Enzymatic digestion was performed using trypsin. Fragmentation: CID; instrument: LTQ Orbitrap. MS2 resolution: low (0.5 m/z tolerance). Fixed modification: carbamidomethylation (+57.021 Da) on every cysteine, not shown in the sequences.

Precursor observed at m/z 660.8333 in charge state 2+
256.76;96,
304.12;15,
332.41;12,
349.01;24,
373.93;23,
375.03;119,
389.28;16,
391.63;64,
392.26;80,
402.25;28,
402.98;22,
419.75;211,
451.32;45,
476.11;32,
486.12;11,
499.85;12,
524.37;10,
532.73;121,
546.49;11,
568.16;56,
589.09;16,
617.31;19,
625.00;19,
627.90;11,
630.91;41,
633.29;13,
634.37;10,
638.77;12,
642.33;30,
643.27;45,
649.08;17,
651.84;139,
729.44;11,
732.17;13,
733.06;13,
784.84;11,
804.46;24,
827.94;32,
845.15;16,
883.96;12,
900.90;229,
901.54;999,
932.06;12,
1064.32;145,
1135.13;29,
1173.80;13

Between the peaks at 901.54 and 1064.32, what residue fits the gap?
Gap of 162.78 observed, consistent with residue mass 163.06 for tyrosine (Y).

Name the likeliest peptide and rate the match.
ANAYPSQLSGGQK
Conf.: 99%

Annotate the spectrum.
y5+ 476.11
y8+ 804.46
y9+ 901.54
y9++ 451.32
y10+ 1064.32
y10++ 532.73
y11++ 568.16
b3+ 256.76
b4+ 419.75
b4-NH3+ 402.98
a4+ 392.26
parent-H2O++ 651.84

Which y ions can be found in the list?
y5, y8, y9, y10 and y11.

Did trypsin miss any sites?
There are none.

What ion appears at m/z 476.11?
The ion y5+ gives the peak at m/z 476.11; it corresponds to the last 5 residues (SGGQK), charge 1+.

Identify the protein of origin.
D-methionine transport system ATP-binding protein (C8U37_11721, A0A2T5IF30), residues 135 to 147.